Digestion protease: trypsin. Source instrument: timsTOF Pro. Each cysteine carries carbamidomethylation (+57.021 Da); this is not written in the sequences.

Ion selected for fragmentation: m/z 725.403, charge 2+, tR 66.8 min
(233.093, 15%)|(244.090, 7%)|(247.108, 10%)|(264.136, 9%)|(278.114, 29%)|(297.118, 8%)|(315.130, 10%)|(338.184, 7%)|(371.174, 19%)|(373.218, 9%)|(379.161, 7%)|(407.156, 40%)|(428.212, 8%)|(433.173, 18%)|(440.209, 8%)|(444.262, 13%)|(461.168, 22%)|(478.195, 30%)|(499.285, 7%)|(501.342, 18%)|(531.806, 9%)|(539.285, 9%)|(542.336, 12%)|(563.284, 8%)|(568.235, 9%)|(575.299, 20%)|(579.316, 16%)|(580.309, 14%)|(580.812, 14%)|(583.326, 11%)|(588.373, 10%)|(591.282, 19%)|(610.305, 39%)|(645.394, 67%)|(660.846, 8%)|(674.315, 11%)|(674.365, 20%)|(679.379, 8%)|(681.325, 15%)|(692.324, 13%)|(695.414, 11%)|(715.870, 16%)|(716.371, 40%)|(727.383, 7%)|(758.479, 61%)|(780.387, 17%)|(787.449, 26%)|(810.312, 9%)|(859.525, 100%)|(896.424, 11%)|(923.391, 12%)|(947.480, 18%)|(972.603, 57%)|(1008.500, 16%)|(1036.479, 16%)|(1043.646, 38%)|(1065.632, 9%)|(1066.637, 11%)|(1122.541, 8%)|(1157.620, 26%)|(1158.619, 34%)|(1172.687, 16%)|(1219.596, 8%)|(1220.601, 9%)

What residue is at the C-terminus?
The residue is lysine (K).

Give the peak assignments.
501.342: y4 | 588.373: y5 | 645.394: y6 | 758.479: y7 | 859.525: y8 | 972.603: y9 | 1043.646: y10 | 1172.687: y11 | 278.114: b2 | 407.156: b3 | 478.195: b4 | 591.282: b5 | 692.324: b6 | 461.168: b4-NH3 | 674.315: b6-H2O | 379.161: a3 | 563.284: a5 | 297.118: internal NEA-H2O | 315.130: internal NEA | 428.212: internal NEAL

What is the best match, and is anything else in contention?
* YNEALTLGSQLLK | 0.99
Likely also present: TMPNIDVIDDYR/2 at m/z 726.35, with 233.093: b2 | 338.184: y2 | 568.235: y4 | 681.325: y5 | 780.387: y6 | 1008.500: y8 | 1122.541: y9 | 1219.596: y10